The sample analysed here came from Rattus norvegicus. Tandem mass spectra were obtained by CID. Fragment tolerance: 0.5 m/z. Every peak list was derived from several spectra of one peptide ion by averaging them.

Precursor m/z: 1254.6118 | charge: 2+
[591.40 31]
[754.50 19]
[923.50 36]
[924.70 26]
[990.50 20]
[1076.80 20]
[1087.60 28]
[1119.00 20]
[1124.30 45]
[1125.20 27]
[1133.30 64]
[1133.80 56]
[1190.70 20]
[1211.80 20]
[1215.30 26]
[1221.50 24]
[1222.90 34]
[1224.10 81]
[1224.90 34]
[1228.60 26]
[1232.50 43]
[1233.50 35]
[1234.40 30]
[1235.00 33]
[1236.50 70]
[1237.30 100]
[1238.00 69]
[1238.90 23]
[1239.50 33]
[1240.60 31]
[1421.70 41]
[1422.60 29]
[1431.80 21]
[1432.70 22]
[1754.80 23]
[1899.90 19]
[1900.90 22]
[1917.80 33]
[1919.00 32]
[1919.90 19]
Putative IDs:
  ETAVFDAVMIC[+57.0215]SGHHVYPHLPK, 0.90
Mods: carbamidomethylation on C11; Calculated mass: 2507.2090 Da; Explained intensity: 33%; Backbone bonds with an ion: 8 of 21; Taxon: Rattus norvegicus; Residues whose order the peaks leave open: E1-D6, A7-I10, S12-H14, H15-V16, P18-H19, P21-K22
Peak annotations: 591.40 [y5] | 754.50 [y6] | 923.50 [y16(2+)] | 990.50 [y8] | 1076.80 [b19(2+)] | 1133.30 [b20(2+)] | 1237.30 [b11] | 1431.80 [y12] | 1432.70 [y12 M+1] | 1754.80 [b16] | 1899.90 [b17-18] | 1900.90 [b17-18 M+1] | 1917.80 [b17] | 1919.00 [b17 M+1]